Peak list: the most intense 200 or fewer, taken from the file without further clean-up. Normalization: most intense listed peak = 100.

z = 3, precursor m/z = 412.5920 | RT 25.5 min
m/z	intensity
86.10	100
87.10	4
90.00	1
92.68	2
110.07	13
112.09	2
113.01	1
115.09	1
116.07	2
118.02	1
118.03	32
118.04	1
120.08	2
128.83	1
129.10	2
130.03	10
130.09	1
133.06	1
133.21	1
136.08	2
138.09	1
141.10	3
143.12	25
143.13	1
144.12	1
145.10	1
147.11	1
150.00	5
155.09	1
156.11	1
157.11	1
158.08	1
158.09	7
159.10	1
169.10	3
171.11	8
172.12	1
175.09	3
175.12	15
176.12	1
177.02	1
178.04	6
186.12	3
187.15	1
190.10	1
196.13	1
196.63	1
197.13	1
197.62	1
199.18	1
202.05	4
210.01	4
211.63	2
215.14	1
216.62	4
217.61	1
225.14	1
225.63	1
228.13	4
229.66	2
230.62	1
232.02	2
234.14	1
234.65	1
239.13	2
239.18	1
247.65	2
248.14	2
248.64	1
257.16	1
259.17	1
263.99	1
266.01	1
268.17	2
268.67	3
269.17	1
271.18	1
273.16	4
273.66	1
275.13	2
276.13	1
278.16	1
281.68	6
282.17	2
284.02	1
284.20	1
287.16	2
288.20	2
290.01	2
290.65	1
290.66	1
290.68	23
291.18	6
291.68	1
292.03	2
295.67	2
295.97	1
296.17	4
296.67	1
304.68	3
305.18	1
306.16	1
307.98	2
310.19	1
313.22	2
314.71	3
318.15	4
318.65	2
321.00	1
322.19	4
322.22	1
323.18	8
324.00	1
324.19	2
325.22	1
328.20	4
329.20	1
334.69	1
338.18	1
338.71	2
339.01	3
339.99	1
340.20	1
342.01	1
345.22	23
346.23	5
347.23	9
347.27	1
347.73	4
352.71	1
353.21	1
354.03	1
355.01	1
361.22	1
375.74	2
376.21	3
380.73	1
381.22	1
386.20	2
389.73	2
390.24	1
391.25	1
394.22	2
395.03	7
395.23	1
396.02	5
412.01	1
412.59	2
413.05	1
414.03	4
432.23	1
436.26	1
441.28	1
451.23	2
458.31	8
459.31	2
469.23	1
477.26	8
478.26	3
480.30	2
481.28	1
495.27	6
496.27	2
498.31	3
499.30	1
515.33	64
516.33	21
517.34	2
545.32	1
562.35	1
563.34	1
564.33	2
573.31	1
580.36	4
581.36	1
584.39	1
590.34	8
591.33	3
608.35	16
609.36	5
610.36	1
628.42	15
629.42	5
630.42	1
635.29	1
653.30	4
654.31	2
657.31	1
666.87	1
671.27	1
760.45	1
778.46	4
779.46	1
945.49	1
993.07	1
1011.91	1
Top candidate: (cam)-HKATLLGLGLR, probability 50%; H(cam)KATLLGLGLR, probability 15%; HK(cam)ATLLGLGLR, probability 10%; something unlisted, probability 25%
Same sequence; the site is what is uncertain.
Neutral mass: 1234.754 Da
Explained peaks (best match):
imm(L/I)	86.10
y5	515.33
internal-LG-CO	143.12
y3	345.22
y5 13C	516.33
b5	608.35
y6	628.42
y1	175.12
imm(H)	110.07
y4	458.31
internal-LG	171.11
b2	323.18
b4-H2O	477.26
b5-H2O	590.34
y1-NH3	158.09
b4	495.27
b5 13C	609.36
y6 13C	629.42
y3 13C	346.23
b7	778.46
y3-NH3	328.20
imm(L/I) 13C	87.10
internal-GLG	228.13
b5-NH3++	296.17
a5	580.36
y5-NH3	498.31
b5++	304.68
b3-H2O	376.21
y6++	314.71
b4-H2O 13C	478.26
y5 13C2	517.34
b3	394.22
y4 13C	459.31
y4++	229.66
parent+++	412.59
y2	288.20
b4++	248.14
imm(R-NH3)	112.09
b5-H2O++	295.67
b2 13C	324.19
b4-H2O++	239.13
b4 13C	496.27
b7++	389.73
internal-LG-CO 13C	144.12
b7 13C	779.46
b5-NH3++ 13C	296.67
b6-NH3++	352.71
y2-NH3	271.18
y1-H2O	157.11
b5++ 13C	305.18
b5 13C2	610.36
y1 13C	176.12
b7++ 13C	390.24
a5 13C	581.36
y1-NH3 13C	159.10
internal-LG 13C	172.12
b7-H2O++	380.73
b6++	361.22
internal-TL-CO	187.15
b7-H2O	760.45
y3-NH3 13C	329.20
b4++ 13C	248.64
internal-LLG	284.20
y6 13C2	630.42
internal-TL-H2O	197.13
y4-NH3	441.28
b6-NH3++ 13C	353.21
b7-NH3++	381.22
internal-TL	215.14
b3++	197.62

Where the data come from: Sample conditions: method: data-dependent acquisition. The sample was digested using trypsin. Peptides were fragmented with HCD.